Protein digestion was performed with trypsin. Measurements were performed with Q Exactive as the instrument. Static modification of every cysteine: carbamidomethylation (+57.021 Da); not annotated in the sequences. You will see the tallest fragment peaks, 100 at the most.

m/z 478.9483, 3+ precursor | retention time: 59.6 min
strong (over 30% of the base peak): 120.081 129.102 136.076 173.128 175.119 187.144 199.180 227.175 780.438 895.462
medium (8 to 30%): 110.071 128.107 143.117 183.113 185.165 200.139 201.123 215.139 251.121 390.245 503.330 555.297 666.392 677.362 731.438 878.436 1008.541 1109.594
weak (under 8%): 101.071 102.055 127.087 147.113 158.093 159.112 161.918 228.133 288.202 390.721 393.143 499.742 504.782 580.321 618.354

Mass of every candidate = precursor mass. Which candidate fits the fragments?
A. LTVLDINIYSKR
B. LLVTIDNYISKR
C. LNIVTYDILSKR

Answer: B

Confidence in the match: 0.99
Assigned peaks:
- a2, 199.180
- y7, 895.462
- int. TI-28, 187.144
- y1, 175.119
- b2, 227.175
- imm Y, 136.076
- y6, 780.438
- int. VT-28, 173.128
- y4, 503.330
- y8, 1008.541
- int. VT, 201.123
- y3, 390.245
- y9, 1109.594
- int. TI, 215.139
- y7-17, 878.436
- y9^2, 555.297
- int. VT-18, 183.113
- y5, 666.392
- y6^2, 390.721
- y8^2, 504.782
- int. DNY, 393.143
- y1-17, 158.093